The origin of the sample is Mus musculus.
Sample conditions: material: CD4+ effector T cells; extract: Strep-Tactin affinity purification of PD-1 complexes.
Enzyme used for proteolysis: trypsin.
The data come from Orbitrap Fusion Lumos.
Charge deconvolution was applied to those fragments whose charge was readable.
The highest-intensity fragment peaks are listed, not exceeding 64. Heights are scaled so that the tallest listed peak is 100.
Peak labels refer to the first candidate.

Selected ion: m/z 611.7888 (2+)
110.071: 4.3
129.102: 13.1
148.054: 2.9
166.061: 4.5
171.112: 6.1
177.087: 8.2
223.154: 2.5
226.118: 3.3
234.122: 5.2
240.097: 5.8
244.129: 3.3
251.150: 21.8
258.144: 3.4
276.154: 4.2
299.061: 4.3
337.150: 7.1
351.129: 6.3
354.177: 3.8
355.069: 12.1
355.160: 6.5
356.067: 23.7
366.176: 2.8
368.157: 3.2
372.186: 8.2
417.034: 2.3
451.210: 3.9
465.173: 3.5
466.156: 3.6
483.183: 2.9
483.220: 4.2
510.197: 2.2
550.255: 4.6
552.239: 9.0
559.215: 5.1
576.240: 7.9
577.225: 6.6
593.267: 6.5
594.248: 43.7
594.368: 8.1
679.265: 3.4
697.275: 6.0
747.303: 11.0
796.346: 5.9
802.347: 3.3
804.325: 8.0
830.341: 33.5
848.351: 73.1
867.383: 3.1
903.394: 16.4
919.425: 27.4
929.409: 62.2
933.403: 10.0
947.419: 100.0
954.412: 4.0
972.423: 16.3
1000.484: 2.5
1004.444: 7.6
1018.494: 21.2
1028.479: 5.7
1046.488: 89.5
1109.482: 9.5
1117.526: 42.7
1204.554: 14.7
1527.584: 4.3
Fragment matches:
m/z 110.071: immonium H
m/z 171.112: internal VA
m/z 177.087: y2
m/z 223.154: a2
m/z 251.150: b2
m/z 258.144: y3-18
m/z 276.154: y3
m/z 366.176: b3
m/z 483.183: internal EDHT
m/z 550.255: b10-18(2+)
m/z 747.303: b6
m/z 830.341: b7-18
m/z 848.351: b7
m/z 919.425: a8
m/z 929.409: b8-18
m/z 947.419: b8
m/z 954.412: y9-18
m/z 972.423: y9
m/z 1018.494: a9
m/z 1028.479: b9-18
m/z 1046.488: b9
m/z 1109.482: y10
m/z 1117.526: b10
Proposed peptides:
1. LHDEDHTVVAS - firm, 99%
Molecular formula: C51H79N15O20
Calculated mass: 1221.5626 Da
Matched intensity: 65%
Bond coverage: 8 of 10
Neutral mass: 1221.563 Da
Peptide ends: one end was not made by the enzyme
Stretches of unproven order: E4-H6